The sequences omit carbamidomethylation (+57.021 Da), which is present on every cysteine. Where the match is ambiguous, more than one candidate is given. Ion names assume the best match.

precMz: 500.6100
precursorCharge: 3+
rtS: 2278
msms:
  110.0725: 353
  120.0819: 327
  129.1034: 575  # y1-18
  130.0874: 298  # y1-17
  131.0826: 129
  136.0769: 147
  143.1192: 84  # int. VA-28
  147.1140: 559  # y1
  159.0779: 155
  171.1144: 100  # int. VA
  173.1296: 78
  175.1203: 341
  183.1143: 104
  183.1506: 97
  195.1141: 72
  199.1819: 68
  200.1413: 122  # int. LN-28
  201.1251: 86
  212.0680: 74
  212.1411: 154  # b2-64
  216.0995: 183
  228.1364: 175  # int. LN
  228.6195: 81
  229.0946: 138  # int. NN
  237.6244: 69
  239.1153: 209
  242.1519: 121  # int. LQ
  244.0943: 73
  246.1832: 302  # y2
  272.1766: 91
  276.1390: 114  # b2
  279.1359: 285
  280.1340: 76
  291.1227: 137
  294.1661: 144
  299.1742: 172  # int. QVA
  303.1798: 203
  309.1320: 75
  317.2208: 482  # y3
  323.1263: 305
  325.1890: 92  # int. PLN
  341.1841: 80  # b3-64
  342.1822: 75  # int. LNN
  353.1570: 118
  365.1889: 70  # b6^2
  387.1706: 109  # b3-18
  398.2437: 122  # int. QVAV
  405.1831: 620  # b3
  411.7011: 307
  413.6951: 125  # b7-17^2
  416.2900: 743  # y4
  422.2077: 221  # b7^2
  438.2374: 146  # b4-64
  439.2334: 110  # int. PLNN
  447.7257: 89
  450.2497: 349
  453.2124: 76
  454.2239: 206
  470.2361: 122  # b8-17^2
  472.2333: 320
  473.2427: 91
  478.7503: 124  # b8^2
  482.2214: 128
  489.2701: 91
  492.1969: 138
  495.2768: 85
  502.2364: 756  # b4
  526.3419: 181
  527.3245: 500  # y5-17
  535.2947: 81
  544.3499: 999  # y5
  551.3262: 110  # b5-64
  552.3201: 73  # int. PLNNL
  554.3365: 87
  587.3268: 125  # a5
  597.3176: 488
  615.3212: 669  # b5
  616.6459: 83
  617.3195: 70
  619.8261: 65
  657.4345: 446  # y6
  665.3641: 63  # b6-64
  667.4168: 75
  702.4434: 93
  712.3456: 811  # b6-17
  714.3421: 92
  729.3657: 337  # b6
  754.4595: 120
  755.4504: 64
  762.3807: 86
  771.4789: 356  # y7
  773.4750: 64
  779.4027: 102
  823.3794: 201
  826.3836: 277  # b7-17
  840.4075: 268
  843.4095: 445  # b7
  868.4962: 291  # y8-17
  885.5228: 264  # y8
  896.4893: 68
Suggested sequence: KM(ox)EPLNNLQVAVK [90%]
Formula: C65H114N18O20S; Theoretical neutral mass: 1498.8177 Da; Mass error: -6.4 ppm; Explained intensity: 61%; Measured neutral mass: 1498.808 Da

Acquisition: Organism: Homo sapiens. Ion dissociation was performed by HCD.